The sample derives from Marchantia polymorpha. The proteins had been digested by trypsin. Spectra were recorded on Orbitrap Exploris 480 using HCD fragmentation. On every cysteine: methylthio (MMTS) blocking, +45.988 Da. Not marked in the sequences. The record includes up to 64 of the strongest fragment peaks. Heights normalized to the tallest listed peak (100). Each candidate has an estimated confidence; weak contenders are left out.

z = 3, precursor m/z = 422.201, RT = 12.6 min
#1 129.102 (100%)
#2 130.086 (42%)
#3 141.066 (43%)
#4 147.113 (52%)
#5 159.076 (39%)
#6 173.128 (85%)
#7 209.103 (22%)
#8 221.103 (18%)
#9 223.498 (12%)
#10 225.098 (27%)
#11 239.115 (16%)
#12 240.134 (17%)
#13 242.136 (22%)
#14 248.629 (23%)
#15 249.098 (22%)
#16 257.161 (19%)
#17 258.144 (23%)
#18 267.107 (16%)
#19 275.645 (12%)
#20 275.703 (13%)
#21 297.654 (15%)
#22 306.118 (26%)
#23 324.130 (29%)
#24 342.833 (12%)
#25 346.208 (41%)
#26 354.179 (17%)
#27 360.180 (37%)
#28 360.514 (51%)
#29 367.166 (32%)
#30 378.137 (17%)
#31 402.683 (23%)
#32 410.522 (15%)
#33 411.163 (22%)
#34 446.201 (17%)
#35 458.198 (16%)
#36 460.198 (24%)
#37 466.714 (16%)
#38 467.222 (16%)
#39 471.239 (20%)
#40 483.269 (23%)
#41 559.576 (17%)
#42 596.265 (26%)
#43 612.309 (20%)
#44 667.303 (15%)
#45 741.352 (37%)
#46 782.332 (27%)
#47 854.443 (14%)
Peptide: GEHSLEEHAQK
How sure: 99%
Chemical formula: C52H81N17O20; Calculated monoisotopic mass: 1263.5844 Da; Backbone bonds with an ion: 8 of 10; Neutral mass: 1263.581 Da
Fragment assignments: y1-H2O (129.102); y1-NH3 (130.086); y1 (147.113); a2 (159.076); y4 2+ (242.136); y2-H2O (257.161); y2-NH3 (258.144); y5-H2O 2+ (297.654); b3-H2O (306.118); b3 (324.130); y3 (346.208); y9 3+ (360.180); b4 (411.163); b8 2+ (460.198); int. EHSL (467.222); y8 2+ (471.239); y4 (483.269); y5 (612.309); y6 (741.352); b7 (782.332); y7 (854.443)